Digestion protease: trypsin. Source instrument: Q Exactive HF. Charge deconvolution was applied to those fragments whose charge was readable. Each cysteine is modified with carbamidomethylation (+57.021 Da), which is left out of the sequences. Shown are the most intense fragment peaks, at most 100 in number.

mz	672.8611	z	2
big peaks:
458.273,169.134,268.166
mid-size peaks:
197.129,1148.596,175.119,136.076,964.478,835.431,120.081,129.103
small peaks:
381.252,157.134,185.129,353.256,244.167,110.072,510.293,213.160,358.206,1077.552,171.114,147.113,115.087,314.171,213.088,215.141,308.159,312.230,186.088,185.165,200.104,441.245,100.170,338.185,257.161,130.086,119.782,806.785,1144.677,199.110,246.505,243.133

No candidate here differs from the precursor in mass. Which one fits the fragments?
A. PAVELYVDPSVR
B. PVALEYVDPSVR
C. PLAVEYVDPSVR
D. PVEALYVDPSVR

(B)

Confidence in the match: 0.99
Fragment matches:
175.119 → y1
458.273 → y4
835.431 → y7
964.478 → y8
1077.552 → y9
1148.596 → y10
197.129 → b2
268.166 → b3
381.252 → b4
510.293 → b5
257.161 → y2-NH3
441.245 → y4-NH3
169.134 → a2
353.256 → a4
157.134 → AL-CO internal
171.114 → VA internal
185.129 → AL internal
213.088 → DP internal
215.141 → LE-CO internal
243.133 → LE internal
314.171 → ALE internal
136.076 → immonium Y